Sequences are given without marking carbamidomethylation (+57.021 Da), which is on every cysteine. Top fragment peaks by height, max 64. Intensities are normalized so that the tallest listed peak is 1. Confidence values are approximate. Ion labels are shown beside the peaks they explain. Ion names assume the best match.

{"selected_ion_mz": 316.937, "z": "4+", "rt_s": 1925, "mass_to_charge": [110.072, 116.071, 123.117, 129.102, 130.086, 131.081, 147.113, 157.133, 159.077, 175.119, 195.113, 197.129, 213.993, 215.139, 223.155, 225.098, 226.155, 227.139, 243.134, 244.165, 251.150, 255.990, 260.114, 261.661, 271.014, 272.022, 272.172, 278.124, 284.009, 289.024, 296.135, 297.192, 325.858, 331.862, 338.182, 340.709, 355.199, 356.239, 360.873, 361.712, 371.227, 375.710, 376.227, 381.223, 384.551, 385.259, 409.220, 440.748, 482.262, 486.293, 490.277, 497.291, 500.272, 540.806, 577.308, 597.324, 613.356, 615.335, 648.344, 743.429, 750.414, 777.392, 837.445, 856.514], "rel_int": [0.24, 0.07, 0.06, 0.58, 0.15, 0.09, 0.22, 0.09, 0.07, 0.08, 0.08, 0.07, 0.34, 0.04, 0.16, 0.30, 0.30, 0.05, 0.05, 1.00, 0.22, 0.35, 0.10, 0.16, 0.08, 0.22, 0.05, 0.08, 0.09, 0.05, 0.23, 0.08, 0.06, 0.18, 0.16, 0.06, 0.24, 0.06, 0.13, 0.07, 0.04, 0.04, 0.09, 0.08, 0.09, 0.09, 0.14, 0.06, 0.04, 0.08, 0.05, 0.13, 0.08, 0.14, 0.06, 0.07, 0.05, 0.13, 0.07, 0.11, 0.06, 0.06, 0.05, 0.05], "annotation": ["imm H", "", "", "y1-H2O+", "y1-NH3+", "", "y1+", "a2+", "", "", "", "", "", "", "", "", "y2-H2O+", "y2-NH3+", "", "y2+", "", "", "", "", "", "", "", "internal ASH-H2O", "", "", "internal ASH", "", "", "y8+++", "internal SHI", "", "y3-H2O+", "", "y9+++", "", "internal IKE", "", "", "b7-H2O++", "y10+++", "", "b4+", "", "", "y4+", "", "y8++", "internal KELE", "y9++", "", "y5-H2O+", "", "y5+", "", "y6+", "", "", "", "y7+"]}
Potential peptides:
#1 LASHIKELEPK (prob. 99%)
Calculated mass: 1263.7187 Da | Intensity explained: 56% | Stretches of unproven order: L8-E9

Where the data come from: Derived from Homo sapiens. Cleavage enzyme: trypsin. Ion dissociation was performed by HCD.